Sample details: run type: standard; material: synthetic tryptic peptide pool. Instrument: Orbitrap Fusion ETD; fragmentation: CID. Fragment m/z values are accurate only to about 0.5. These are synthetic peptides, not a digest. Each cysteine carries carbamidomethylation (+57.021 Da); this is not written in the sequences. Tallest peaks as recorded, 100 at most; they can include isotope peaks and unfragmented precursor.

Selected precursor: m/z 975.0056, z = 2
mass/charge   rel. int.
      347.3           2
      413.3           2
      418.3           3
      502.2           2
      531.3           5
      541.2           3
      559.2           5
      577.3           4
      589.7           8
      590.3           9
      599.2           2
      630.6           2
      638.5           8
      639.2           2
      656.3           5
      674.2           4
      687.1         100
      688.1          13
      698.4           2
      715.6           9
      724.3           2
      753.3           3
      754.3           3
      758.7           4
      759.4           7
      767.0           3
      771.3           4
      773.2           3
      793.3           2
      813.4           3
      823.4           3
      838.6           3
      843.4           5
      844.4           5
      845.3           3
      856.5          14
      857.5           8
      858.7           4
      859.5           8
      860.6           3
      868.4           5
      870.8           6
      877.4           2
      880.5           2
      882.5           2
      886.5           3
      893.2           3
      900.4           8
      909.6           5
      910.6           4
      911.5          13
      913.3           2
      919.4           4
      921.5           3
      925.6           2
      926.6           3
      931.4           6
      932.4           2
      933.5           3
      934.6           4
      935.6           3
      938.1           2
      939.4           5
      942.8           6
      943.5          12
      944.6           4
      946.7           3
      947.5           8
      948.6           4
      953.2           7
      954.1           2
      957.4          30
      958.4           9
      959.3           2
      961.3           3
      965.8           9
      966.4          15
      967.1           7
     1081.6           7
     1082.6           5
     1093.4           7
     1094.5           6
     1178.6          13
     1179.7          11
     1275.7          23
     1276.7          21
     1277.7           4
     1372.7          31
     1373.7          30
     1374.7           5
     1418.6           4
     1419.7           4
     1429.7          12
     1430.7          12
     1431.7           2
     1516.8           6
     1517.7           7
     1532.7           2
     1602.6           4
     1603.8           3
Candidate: MTAESGPPPPQPEVLATVK (confidence 99%)
Mods: none; Theoretical neutral mass: 1947.9976 Da; Mass error: -0.5 ppm; Matched intensity: 57%; Backbone bonds with an ion: 11 of 18; Observed mass: 1947.997 Da; Order taken from the database: M1-E4, P10-Q11, E13-V14, T17-K19
Peak assignments: y3 347.3 | y4 418.3 | b5-18 502.2 | y5 531.3 | b6-18 559.2 | b6 577.3 | y11^2+ 590.3 | y12^2+ 638.5 | b7-18 656.3 | b7 674.2 | y13^2+ 687.1 | y14^2+ 715.6 | b8-18 753.3 | y7 759.4 | b8 771.3 | y8 856.5 | y8 M+1 857.5 | b9 868.4 | p-18^2+ 965.8 | y10 1081.6 | y10 M+1 1082.6 | b11 1093.4 | b11 M+1 1094.5 | y11 1178.6 | y11 M+1 1179.7 | y12 1275.7 | y12 M+1 1276.7 | y13 1372.7 | y13 M+1 1373.7 | b14 1418.6 | b14 M+1 1419.7 | y14 1429.7 | y14 M+1 1430.7 | y15 1516.8 | y15 M+1 1517.7